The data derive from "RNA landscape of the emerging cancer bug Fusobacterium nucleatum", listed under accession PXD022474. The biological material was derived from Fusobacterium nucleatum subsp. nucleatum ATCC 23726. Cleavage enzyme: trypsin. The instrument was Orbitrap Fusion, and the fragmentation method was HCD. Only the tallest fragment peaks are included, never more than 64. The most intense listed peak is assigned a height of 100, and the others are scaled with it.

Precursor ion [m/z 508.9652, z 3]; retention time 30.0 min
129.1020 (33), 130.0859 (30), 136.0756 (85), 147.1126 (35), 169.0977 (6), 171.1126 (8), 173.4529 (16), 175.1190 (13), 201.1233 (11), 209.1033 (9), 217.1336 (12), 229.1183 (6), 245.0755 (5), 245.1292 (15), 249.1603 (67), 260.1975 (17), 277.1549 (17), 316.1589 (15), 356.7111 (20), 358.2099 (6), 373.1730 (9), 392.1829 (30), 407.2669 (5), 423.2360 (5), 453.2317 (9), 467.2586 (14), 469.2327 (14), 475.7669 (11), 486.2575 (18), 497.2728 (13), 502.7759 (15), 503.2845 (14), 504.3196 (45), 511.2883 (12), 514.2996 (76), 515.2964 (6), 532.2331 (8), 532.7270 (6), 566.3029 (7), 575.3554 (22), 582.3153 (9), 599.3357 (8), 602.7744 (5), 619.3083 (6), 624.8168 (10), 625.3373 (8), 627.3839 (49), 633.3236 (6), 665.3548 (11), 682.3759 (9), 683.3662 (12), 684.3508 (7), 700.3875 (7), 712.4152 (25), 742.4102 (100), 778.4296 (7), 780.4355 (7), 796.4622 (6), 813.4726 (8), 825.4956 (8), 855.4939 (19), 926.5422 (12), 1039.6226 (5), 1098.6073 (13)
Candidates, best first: {"[Acetyl]-KSDIITLHAPFIK": "probable"}
Calculated monoisotopic mass: 1523.8712 Da
Precursor mass error: +1.7 ppm
Matched intensity: 39%
Bond coverage: 11 of 12
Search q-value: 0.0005
Protein match: 4-phosphoerythronate dehydrogenase (pdxB, D5RE86)
Position in protein: 200-212
Species: Fusobacterium nucleatum
Measured neutral mass: 1523.874 Da
Order not shown by the fragments: S2-D3
Assignments:
  129.1020 y1-H2O
  130.0859 y1-NH3
  147.1126 y1
  171.1126 b1
  260.1975 y2
  356.7111 y6^2
  358.2099 PFI internal
  373.1730 b3
  407.2669 y3
  423.2360 TLHA internal
  467.2586 b8-NH3^2
  469.2327 b4-NH3
  475.7669 b8^2
  486.2575 b4
  502.7759 b9-NH3^2
  503.2845 precursor-NH3^3
  504.3196 y4
  511.2883 b9^2
  575.3554 y5
  582.3153 b5-NH3
  599.3357 b5
  682.3759 b6-H2O
  683.3662 b6-NH3
  700.3875 b6
  712.4152 y6
  813.4726 b7
  825.4956 y7
  926.5422 y8
  1039.6226 y9